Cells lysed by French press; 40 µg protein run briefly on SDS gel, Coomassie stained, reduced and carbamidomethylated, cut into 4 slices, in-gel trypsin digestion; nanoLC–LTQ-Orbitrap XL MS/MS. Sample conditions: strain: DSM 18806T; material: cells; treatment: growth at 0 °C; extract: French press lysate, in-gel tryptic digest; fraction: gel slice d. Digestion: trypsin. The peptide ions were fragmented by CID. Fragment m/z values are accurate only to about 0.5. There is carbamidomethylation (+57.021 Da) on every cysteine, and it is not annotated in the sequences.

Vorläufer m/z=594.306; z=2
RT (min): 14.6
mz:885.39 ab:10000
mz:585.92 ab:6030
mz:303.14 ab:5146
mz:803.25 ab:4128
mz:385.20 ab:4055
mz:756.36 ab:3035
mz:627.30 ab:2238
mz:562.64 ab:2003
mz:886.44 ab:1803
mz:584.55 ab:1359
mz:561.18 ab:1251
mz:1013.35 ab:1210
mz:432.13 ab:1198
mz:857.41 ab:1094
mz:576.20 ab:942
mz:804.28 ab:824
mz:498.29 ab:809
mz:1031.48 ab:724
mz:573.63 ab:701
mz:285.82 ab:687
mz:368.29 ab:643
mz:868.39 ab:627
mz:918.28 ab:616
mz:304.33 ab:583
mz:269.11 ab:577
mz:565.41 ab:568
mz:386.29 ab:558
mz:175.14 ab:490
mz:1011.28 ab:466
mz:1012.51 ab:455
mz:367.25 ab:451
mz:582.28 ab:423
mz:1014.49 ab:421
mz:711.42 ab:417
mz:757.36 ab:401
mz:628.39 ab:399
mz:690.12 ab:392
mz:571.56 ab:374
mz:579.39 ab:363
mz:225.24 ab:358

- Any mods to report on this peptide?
  No, nothing to report.

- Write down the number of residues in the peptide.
  Peptide length = 9 residues.

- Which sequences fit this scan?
  RIDIEEEQR
Confidence: firm, 99%

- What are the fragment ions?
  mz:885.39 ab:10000 b7
mz:585.92 ab:6030 unknown
mz:303.14 ab:5146 y2
mz:803.25 ab:4128 y6
mz:385.20 ab:4055 b3
mz:756.36 ab:3035 b6
mz:627.30 ab:2238 b5
mz:562.64 ab:2003 unknown
mz:886.44 ab:1803 b7 isotope
mz:584.55 ab:1359 unknown
mz:561.18 ab:1251 y4
mz:1013.35 ab:1210 b8
mz:432.13 ab:1198 y3
mz:857.41 ab:1094 a7
mz:576.20 ab:942 unknown
mz:804.28 ab:824 y6 isotope
mz:498.29 ab:809 b4
mz:1031.48 ab:724 y8
mz:573.63 ab:701 unknown
mz:285.82 ab:687 unknown
mz:368.29 ab:643 b3-NH3
mz:868.39 ab:627 b7-NH3
mz:918.28 ab:616 y7
mz:304.33 ab:583 unknown
mz:269.11 ab:577 unknown
mz:565.41 ab:568 unknown
mz:386.29 ab:558 b3 isotope
mz:175.14 ab:490 y1
mz:1011.28 ab:466 unknown
mz:1012.51 ab:455 unknown
mz:367.25 ab:451 b3-H2O
mz:582.28 ab:423 unknown
mz:1014.49 ab:421 unknown
mz:711.42 ab:417 unknown
mz:757.36 ab:401 b6 isotope
mz:628.39 ab:399 b5 isotope
mz:690.12 ab:392 y5
mz:571.56 ab:374 unknown
mz:579.39 ab:363 unknown
mz:225.24 ab:358 unknown

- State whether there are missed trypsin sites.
  1 missed: after R1.

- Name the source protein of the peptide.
  DNA-binding response OmpR family regulator (C8U37_10722, A0A2T5ILF3), residues 123 to 131.

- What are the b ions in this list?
  b3, b4, b5, b6, b7 and b8.